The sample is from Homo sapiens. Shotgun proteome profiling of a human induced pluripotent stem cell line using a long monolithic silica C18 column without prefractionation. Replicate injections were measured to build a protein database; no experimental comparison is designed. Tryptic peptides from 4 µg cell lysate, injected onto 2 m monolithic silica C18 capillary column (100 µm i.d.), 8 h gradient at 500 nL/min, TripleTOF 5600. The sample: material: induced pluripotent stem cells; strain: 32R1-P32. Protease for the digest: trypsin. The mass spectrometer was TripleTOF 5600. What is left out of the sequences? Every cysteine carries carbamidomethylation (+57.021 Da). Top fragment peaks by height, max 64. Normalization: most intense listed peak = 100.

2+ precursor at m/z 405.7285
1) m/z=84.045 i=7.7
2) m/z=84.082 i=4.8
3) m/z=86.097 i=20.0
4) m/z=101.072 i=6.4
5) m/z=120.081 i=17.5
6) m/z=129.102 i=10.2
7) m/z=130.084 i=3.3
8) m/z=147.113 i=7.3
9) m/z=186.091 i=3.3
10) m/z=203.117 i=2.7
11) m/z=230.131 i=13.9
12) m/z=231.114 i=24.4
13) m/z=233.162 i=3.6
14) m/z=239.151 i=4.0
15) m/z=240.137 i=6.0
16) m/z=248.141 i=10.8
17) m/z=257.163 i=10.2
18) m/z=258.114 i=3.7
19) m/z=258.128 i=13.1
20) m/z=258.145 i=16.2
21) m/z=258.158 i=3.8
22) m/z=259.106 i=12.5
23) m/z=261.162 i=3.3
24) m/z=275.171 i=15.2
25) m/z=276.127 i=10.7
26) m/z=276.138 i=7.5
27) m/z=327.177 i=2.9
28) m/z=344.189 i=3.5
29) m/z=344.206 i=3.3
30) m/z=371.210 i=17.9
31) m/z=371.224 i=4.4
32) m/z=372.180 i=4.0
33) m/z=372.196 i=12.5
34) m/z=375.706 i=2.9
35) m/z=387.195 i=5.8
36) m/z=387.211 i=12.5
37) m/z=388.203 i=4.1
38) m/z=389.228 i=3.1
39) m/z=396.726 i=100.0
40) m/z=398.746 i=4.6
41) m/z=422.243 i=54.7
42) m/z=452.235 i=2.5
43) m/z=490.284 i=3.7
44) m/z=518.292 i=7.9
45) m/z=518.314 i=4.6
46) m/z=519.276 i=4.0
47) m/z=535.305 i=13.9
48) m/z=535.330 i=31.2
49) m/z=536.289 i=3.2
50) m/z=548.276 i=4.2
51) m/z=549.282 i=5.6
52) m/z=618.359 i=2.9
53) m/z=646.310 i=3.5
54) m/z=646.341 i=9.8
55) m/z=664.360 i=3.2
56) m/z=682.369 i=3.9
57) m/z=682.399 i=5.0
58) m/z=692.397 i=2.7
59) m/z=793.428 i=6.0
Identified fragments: {"147.113": "y1 +K", "422.243": "y4 +GAF", "535.330": "y5 +I", "682.369": "y6 +M(ox)", "276.138": "b2 +KM(ox)", "389.228": "b3 +I", "664.360": "b6 +GAF", "129.102": "y1-H2O", "518.292": "y5-NH3", "258.128": "b2-H2O", "259.106": "b2-NH3", "371.210": "b3-H2O", "372.196": "b3-NH3", "646.341": "b6-H2O", "248.141": "a2", "396.726": "parent-H2O++", "84.082": "Imm-K-NH3", "86.097": "Imm-L/I", "120.081": "Imm-F"}
Matches:
1. KM(ox)IGAFK (good)
Intensity explained: 58% | Bond coverage: 4 of 6 | From protein: Electrogenic sodium bicarbonate cotransporter 4 (SLC4A5, Q9BY07) | Organism: Homo sapiens | Neutral mass: 809.442 Da